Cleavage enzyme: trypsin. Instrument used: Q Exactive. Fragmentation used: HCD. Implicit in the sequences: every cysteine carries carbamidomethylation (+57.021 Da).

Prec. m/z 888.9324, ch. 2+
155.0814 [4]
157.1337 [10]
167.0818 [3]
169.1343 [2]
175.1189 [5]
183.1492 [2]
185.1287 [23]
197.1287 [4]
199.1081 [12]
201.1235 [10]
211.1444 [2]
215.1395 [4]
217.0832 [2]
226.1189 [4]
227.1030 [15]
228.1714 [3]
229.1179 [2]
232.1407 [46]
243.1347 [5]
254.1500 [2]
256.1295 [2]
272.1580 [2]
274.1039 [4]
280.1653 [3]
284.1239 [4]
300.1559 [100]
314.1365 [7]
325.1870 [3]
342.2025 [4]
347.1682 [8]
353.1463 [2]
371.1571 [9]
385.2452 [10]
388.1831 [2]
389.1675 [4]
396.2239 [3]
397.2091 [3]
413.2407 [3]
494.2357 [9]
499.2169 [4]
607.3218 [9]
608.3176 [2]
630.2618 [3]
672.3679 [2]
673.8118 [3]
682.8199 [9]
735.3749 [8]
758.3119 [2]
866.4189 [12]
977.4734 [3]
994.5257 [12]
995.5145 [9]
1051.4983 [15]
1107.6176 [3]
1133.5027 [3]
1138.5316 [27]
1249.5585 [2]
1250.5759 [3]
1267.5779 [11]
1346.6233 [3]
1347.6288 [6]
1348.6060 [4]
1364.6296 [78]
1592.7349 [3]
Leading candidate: LADLPESGQMQLFDGR (confidence 99%)
Modified residues: none; Theoretical neutral mass: 1775.8512 Da; Error: -0.6 ppm; Measured neutral mass: 1775.850 Da; Order not fixed by the main ion series: L1-A2, G8-Q9
Assigned peaks:
300.1559 → b3
1364.6296 → y12
232.1407 → y2
1138.5316 → y10
185.1287 → b2
1051.4983 → y9
227.1030 → internal-PE
199.1081 → internal-PE-CO
866.4189 → y7
1267.5779 → y11
157.1337 → a2
385.2452 → a4
201.1235 → internal-DL-CO
682.8199 → y12++
494.2357 → y4
371.1571 → internal-PESG
607.3218 → y5
347.1682 → y3
735.3749 → y6
314.1365 → internal-PES
175.1189 → y1
499.2169 → internal-PESGQ
274.1039 → internal-ESG
1592.7349 → y14
673.8118 → y12-H2O++
1346.6233 → y12-H2O
397.2091 → internal-ADLP
413.2407 → b4
229.1179 → internal-DL
211.1444 → internal-LP
217.0832 → internal-ES
1249.5585 → y11-H2O
272.1580 → a3
183.1492 → internal-LP-CO